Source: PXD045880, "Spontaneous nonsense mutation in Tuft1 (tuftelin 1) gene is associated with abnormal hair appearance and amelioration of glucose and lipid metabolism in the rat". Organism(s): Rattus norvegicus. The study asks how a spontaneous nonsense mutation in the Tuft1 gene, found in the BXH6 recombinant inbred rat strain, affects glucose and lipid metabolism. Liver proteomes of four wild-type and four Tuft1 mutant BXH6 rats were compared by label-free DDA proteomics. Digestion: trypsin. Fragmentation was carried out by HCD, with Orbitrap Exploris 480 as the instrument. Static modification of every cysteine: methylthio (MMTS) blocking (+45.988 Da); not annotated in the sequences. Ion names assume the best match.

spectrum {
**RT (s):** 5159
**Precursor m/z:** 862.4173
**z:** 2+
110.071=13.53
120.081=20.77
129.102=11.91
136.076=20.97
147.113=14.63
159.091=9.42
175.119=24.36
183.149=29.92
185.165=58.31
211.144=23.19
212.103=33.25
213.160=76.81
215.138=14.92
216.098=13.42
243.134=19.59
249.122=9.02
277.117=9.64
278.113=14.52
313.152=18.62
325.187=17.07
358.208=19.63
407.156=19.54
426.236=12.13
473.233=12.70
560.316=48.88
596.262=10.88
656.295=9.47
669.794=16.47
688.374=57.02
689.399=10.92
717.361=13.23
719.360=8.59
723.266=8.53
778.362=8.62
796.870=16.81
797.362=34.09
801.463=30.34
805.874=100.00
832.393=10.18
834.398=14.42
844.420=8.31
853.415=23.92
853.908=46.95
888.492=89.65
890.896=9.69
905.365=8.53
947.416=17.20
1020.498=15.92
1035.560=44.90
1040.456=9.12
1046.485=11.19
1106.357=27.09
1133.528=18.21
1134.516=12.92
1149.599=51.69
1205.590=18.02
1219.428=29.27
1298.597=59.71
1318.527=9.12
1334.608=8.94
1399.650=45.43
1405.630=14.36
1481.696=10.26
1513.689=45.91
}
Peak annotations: {"805.87": "y_14++", "888.49": "y_8+", "1298.60": "y_11+", "688.37": "y_6+", "1149.60": "y_10+", "560.32": "y_5+", "853.91": "p-NH3++", "1513.69": "y_13+", "1399.65": "y_12+", "1035.56": "y_9+", "797.36": "y_14-NH3++", "212.10": "int PN", "801.46": "y_7+", "183.15": "a_2+", "175.12": "y_1+", "853.42": "p-H2O++", "211.14": "b_2+", "120.08": "immonium F", "313.15": "int PNT", "325.19": "b_3+", "796.87": "y_14-H2O++", "216.10": "int NT", "426.24": "b_4+", "905.37": "b_8-H2O+"}
Peptide candidates:
  LPNTCNFSIQGSQLR (confident, 99%)
Modified residues: only the fixed ones
Elemental formula: C72H118N22O23S2
Matched intensity: 58%
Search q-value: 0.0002
Precursor neutral mass: 1722.820 Da